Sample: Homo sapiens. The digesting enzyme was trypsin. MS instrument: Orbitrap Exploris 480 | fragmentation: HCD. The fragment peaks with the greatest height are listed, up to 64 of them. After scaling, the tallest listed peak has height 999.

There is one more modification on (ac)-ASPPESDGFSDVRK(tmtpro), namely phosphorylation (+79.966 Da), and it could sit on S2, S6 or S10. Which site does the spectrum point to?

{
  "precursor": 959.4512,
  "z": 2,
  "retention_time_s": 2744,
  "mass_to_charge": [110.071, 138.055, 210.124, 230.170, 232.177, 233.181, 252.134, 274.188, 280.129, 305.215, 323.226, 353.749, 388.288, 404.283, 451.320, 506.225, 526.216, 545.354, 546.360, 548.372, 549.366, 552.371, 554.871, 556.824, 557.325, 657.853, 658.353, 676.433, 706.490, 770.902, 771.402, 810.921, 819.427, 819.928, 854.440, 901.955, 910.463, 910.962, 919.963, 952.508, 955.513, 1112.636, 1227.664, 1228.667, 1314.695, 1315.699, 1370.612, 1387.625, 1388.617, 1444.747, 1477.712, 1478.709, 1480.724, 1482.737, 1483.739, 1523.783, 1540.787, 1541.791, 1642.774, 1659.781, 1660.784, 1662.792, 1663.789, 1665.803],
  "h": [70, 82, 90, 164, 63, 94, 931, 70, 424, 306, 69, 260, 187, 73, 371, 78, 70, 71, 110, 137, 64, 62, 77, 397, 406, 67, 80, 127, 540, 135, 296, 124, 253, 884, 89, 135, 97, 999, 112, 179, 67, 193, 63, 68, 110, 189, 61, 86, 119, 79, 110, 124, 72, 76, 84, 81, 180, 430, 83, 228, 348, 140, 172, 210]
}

Site = S2; peptide = (ac)-AS(ph)PPESDGFSDVRK(tmtpro). The ion evidence from y11++ at 770.902, y12++ at 819.427 and y11+ at 1540.787 matches a modified S2 and not a modification on S6. Modification at S2 explains y7++ at 556.824, y12++ at 819.427 and y7+ at 1112.636; modification at S10 does not.

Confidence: 0.99
Identified fragments: {"451.320": "y1+", "706.490": "y3+", "1112.636": "y7+", "556.824": "y7++", "1227.664": "y8+", "1314.695": "y9+", "657.853": "y9++", "1540.787": "y11+", "770.902": "y11++", "819.427": "y12++", "810.921": "y12-NH3++", "280.129": "b3-H3PO4+", "506.225": "b5-H3PO4+", "910.463": "prec-H3PO4++", "526.216": "internal PPESD", "305.215": "cleaved tag", "557.325": "y7++ isotope", "658.353": "y9++ isotope", "1228.667": "y8+ isotope"}